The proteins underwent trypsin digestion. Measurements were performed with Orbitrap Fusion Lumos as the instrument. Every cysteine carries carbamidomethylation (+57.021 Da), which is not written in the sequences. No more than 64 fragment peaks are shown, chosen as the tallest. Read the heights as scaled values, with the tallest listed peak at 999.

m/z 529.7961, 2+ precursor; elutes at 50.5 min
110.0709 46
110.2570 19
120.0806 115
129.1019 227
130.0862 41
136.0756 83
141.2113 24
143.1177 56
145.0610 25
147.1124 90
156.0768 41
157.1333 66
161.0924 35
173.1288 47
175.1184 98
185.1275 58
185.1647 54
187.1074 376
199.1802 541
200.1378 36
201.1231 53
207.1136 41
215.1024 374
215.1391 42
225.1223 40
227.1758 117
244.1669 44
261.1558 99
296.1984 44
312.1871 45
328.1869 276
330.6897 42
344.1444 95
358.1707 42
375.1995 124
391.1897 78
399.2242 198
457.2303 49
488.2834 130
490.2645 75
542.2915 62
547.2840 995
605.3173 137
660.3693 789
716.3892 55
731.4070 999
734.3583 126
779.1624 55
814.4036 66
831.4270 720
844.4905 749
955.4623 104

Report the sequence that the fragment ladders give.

The precursor has m/z 529.7961 and charge 2+, which gives a neutral mass of 1057.578 Da.

Take water plus a proton (19.018) as the start and read the y series from the C-terminus:
y1 175.1184: +156.1006 = R
y3 391.1897: +216.0713 = a gap that fits D + T, or E + S (order open)
y4 490.2645: +99.0748 = V
y5 547.2840: +57.0195 = G
y6 660.3693: +113.0853 = L/I
y7 731.4070: +71.0377 = A
y8 844.4905: +113.0835 = L/I
Gap from the last y ion to MH+: 214.09 = a gap that fits D + V (order open)

Stepping through the b ions from the N-terminus, beginning from a proton (1.007):
b2 215.1024: +214.0951 = a gap that fits D + V (order open)
b3 328.1869: +113.0845 = L/I
b4 399.2242: +71.0373 = A

Putting the steps together: (214.0951 Da)LALGV(216.0713 Da)R. This is not a full sequence. Each L may be isoleucine.

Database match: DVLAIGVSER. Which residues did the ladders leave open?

The gap of 214.0951 is DV, calculated 214.095.
The gap of 216.0713 is SE, calculated 216.075.
Total: 1057.577 Da calculated, 1057.578 Da from the precursor.

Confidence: 99%
Peaks accounted for: 157.1333 is int. LA-CO, 175.1184 is y1, 185.1275 is int. LA, 187.1074 is a2, 215.1024 is b2, 328.1869 is b3, 330.6897 is y6++, 391.1897 is y3, 399.2242 is b4, 490.2645 is y4, 547.2840 is y5, 660.3693 is y6, 731.4070 is y7, 844.4905 is y8